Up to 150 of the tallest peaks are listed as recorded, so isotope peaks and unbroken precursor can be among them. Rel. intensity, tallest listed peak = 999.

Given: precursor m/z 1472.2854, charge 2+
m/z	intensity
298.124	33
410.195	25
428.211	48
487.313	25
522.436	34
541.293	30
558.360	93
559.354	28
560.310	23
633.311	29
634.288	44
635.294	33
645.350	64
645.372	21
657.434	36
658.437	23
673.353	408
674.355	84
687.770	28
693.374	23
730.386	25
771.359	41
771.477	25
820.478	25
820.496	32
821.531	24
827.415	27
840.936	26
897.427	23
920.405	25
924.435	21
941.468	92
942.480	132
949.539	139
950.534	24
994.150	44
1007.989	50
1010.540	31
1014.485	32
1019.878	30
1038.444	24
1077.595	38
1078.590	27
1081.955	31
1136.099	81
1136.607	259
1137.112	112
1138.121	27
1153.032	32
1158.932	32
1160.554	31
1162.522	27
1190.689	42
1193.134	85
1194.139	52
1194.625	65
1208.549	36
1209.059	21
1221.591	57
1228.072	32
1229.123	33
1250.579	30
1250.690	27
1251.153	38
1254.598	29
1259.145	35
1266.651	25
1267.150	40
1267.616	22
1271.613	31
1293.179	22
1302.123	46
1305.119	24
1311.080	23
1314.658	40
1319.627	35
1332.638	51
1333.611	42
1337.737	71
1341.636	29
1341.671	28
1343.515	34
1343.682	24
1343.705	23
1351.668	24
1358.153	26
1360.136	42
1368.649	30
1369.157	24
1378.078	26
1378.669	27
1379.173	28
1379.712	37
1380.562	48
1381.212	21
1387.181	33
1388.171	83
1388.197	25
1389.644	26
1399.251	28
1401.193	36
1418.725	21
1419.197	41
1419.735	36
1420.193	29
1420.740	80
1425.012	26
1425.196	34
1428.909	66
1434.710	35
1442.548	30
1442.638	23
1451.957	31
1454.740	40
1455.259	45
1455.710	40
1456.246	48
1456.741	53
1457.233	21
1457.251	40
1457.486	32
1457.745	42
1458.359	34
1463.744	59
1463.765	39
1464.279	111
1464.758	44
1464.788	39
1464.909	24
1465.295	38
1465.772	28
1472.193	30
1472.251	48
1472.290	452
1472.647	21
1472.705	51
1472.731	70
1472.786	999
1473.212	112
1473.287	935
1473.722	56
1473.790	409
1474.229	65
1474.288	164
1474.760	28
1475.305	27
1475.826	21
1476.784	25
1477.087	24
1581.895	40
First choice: [Carbamidomethyl]-ISTSLNPGNPVNNQIFLQEYVANLLK (0.40); or other (0.60)
Neutral mass: 2942.556 Da
Annotated peaks: 428.211 -> b4-H2O | 541.293 -> b5-H2O | 558.360 -> y5 | 657.434 -> y6 | 658.437 -> y6 iso1 | 673.353 -> b6 | 674.355 -> b6 iso1 | 820.496 -> y7 | 827.415 -> b8 | 924.435 -> b9-NH3 | 941.468 -> b9 | 949.539 -> y8 | 1077.595 -> y9 | 1078.590 -> y9 iso1 | 1136.099 -> y20 2+ | 1190.689 -> y10 | 1193.134 -> y21 2+ | 1293.179 -> y23 2+ | 1337.737 -> y11 | 1343.705 -> y24 2+ | 1463.765 -> parent-NH3 2+ | 1472.290 -> parent 2+

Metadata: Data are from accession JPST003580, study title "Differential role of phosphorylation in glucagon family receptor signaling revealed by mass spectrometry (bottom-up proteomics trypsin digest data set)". The specimen is from Homo sapiens. The study asks which C-terminal tail residues of glucagon-family class B1 GPCRs (GCGR, GIPR, GLP-1R) become phosphorylated after agonist stimulation. In this bottom-up dataset, HEK293-derived cells transiently expressing FLAG-tagged GCGR or GIPR were stimulated for 10 min with 1 µM native peptide agonist or DMSO vehicle. In a further GCGR experiment, cells were treated with a biotinylated agonist or antagonist and the receptor was enriched on streptavidin. Receptors were immunoprecipitated or enriched and digested with trypsin for phosphopeptide quantification. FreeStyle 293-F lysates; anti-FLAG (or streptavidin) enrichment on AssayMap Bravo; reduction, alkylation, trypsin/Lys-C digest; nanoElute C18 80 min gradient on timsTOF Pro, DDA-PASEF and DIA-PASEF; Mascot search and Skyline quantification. Experimental condition: strain: FreeStyle 293-F; material: cells; treatment: biotinylated GCGR agonist; dose: 1 µM; time: 10 min. Digested with trypsin.